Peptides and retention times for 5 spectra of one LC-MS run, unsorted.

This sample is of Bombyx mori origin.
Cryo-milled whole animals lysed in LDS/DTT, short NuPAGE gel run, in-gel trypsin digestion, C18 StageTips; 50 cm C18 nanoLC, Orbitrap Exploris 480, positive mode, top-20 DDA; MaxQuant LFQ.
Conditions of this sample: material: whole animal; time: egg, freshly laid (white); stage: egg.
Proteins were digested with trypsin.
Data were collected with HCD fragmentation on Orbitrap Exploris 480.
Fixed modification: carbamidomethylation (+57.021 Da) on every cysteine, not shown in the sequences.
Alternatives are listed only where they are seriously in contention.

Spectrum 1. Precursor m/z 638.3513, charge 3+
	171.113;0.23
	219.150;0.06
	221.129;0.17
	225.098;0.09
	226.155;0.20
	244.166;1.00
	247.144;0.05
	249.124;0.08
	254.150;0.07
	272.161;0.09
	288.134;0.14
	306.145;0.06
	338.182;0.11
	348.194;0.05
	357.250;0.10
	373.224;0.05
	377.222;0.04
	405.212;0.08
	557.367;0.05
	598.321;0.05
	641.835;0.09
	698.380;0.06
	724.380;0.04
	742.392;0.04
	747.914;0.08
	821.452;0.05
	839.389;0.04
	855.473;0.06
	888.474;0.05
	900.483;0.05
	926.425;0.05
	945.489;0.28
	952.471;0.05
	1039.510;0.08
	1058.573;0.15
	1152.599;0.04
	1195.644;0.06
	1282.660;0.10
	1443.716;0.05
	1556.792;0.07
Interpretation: IGTFVISHIGSEDSLLPK (almost certain)
Labelled peaks: b2 (171.113), internal-FV-28 (219.150), internal-TF-28 (221.129), internal-SH (225.098), y2-18 (226.155), y2 (244.166), internal-FV (247.144), internal-TF (249.124), b3-18 (254.150), b3 (272.161), internal-GTF-18 (288.134), internal-GTF (306.145), internal-ISH (338.182), internal-TFV (348.194), y3 (357.250), internal-GTFV (405.212), y5 (557.367), y11(2+) (598.321), y12(2+) (641.835), y13(2+) (698.380), y14(2+) (747.914), y15(2+) (821.452), b8 (855.473), y8 (888.474), y17(2+) (900.483), y9 (945.489), y10 (1058.573), y11 (1195.644), y12 (1282.660), b14 (1443.716), b15 (1556.792)
Elution time: 98.4 minutes

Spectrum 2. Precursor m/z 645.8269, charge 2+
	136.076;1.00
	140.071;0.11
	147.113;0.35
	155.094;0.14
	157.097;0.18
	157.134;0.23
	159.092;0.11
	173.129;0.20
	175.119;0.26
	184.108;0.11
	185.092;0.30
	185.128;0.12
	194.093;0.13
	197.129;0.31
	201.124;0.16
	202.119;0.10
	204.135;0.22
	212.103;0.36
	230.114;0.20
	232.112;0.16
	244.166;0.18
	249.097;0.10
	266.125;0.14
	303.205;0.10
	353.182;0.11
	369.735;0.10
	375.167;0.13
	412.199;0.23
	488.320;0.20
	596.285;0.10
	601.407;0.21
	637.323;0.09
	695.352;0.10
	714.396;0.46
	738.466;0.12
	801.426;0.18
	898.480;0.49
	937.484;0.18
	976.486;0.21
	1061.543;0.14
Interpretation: QTYPSPWQVGK (almost certain)
Labelled peaks: Y immonium (136.076), y1 (147.113), internal-VG (157.097), W immonium (159.092), internal-PS (185.092), a2 (202.119), y2 (204.135), b2-18 (212.103), b2 (230.114), y3 (303.205), b3-18 (375.167), internal-PWQ (412.199), internal-PSPWQ (596.285), internal-PSPWQV (695.352), y6 (714.396), y7 (801.426), y8 (898.480), y9 (1061.543)
Elution time: 71.1 minutes

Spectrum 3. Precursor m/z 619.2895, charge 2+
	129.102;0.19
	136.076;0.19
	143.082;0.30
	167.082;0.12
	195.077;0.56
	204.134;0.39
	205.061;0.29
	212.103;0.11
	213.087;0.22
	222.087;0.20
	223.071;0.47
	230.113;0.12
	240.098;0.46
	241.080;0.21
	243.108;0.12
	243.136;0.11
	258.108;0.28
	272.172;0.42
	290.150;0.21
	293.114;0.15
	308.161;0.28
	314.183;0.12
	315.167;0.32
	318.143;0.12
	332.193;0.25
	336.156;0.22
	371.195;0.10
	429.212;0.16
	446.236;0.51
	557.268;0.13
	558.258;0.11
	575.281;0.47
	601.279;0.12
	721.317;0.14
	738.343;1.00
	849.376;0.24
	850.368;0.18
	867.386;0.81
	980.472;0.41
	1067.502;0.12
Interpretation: (ac)-QSLEYENQGK (highly likely)
Labelled peaks: y1-18 (129.102), Y immonium (136.076), a1 (143.082), y2 (204.134), a2 (230.113), b2-18 (240.098), b2-17 (241.080), internal-NQ (243.108), internal-LE (243.136), b2 (258.108), internal-EY (293.114), y3-18 (314.183), y3-17 (315.167), y3 (332.193), b3 (371.195), y4-17 (429.212), y4 (446.236), y5-18 (557.268), y5-17 (558.258), y5 (575.281), y6-17 (721.317), y6 (738.343), y7-18 (849.376), y7 (867.386), y8 (980.472), y9 (1067.502)
Elution time: 39.0 minutes

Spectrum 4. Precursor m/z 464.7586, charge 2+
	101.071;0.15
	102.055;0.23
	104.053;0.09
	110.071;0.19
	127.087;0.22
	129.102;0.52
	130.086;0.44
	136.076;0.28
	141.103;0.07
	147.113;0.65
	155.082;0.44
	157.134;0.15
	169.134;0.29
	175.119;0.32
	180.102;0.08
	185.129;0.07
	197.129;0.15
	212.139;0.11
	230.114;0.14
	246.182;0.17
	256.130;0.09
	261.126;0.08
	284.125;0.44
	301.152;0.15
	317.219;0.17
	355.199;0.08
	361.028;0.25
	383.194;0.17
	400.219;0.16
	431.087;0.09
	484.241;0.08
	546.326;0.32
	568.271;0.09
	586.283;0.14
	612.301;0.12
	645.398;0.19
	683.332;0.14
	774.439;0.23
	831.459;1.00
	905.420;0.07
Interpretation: PGEVTQAVK (almost certain)
Labelled peaks: Q immonium (101.071), E immonium (102.055), a2 (127.087), y1-18 (129.102), y1-17 (130.086), y1 (147.113), b2 (155.082), internal-TQ (230.114), y2 (246.182), a3 (256.130), b3 (284.125), internal-TQA (301.152), y3 (317.219), a4 (355.199), b4 (383.194), internal-VTQA (400.219), b5 (484.241), y5 (546.326), b6 (612.301), y6 (645.398), b7 (683.332), y7 (774.439), y8 (831.459)
Elution time: 30.4 minutes

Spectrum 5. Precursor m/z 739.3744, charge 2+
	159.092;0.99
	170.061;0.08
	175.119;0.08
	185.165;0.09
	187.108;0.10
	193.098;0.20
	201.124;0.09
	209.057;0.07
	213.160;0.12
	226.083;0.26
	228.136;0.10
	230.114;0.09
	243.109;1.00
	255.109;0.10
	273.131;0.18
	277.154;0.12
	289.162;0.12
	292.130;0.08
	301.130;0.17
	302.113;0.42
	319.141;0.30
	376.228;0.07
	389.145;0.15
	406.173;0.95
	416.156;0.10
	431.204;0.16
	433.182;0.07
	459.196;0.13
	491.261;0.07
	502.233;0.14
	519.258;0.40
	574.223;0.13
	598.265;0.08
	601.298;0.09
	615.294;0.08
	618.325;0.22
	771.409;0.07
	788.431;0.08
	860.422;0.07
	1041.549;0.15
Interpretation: NQYLVLGVGTNWN (almost certain)
Labelled peaks: W immonium (159.092), internal-LV-28 (185.165), internal-LV (213.160), b2-17 (226.083), b2 (243.109), internal-YL (277.154), internal-QY (292.130), y2-18 (301.130), y2-17 (302.113), y2 (319.141), b3-17 (389.145), b3 (406.173), y3-17 (416.156), y3 (433.182), internal-GTNW (459.196), a4 (491.261), b4-17 (502.233), b4 (519.258), y5-17 (574.223), b5-17 (601.298), b5 (618.325), b7-17 (771.409), b7 (788.431), y8 (860.422)
Elution time: 108.1 minutes